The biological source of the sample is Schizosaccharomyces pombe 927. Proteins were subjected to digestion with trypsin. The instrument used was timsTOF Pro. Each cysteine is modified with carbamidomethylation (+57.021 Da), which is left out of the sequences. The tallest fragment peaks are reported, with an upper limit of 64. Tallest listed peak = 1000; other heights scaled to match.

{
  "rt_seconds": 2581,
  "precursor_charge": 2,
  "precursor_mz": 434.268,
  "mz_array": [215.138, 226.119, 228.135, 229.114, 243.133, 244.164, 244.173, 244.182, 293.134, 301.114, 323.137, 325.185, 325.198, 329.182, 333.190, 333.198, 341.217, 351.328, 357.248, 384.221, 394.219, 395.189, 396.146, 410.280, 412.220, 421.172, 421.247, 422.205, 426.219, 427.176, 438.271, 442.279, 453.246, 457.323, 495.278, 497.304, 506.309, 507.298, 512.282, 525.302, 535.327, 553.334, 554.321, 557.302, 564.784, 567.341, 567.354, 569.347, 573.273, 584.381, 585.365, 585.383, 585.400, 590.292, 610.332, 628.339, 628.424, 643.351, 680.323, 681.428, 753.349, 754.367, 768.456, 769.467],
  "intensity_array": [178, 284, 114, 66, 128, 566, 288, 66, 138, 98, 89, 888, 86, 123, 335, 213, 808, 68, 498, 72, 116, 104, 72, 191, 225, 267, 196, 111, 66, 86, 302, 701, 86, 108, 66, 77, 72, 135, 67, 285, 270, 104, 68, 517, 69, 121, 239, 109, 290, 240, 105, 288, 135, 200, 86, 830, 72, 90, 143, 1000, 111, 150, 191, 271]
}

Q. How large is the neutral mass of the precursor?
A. Neutral mass: 866.521 Da; formula: (m/z − 1.00728) × 2.

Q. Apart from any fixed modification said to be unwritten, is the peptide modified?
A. Modifications to report: none.

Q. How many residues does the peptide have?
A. Number of residues: 8.

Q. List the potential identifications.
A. VSPQVLPK
Confidence: 0.99
Runners-up: n/a

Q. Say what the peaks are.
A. y2 = 244.16, internal PQV = 325.19, y6(2+) = 341.22, y3 = 357.25, a4 = 384.22, b4-NH3 = 395.19, b4 = 412.22, internal PQVL = 438.27, y5-NH3 = 567.35, y5 = 584.38, y6 = 681.43, y7 = 768.46

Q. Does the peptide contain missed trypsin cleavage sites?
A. No, none.

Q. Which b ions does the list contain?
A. b4.

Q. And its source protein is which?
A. Uncharacterized protein C777.12c (SPCC777.12c, O74551), residues 142 to 149.

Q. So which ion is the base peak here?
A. The identity of the m/z 681.428 peak is y6: the last 6 residues (PQVLPK), charge 1+.